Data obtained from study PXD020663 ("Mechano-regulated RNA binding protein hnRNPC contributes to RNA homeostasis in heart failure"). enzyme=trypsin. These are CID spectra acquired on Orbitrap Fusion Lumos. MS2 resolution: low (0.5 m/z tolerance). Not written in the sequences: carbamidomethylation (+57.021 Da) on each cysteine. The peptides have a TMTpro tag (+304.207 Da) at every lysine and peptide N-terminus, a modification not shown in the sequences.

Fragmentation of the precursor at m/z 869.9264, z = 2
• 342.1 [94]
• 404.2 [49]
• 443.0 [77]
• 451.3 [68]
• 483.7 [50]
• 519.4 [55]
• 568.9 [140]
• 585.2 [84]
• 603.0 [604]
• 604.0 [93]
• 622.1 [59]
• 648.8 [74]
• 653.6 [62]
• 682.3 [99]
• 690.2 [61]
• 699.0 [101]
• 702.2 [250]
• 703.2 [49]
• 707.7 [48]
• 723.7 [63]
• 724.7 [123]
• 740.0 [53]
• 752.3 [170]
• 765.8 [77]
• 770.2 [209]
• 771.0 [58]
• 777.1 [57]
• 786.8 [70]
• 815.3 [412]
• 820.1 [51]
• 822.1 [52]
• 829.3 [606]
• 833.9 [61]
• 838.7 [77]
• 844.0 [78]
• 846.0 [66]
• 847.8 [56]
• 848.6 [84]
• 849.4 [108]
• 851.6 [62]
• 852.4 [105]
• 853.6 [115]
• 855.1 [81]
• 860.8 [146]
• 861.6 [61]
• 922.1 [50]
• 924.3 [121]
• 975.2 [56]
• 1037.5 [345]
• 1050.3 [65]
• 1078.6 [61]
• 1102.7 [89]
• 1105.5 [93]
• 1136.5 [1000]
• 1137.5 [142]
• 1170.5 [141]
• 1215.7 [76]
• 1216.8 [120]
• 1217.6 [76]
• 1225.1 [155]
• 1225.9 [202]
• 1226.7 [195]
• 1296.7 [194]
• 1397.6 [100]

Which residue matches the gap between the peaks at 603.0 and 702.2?
A gap of 99.2 fits valine (V), residue mass 99.1.

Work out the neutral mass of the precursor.
The expression (m/z − 1.00728) × 2 evaluates to 1737.838 Da.

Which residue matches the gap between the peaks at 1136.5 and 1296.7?
The match is cysteine (C) with carbamidomethylation: gap 160.2, residue mass 160.0.

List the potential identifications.
TYLGNALVCTCY (99%)

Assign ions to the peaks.
342.1 is y(2), 443.0 is y(3), 603.0 is y(4), 702.2 is y(5), 815.3 is y(6), 1170.5 is y(10), 682.3 is b(3), 853.6 is b(5), 924.3 is b(6), 1037.5 is b(7), 1136.5 is b(8), 1296.7 is b(9), 1397.6 is b(10), 585.2 is y(4)-H2O, 860.8 is precursor-H2O++, 604.0 is y(4) 13C, 703.2 is y(5) 13C, 1137.5 is b(8) 13C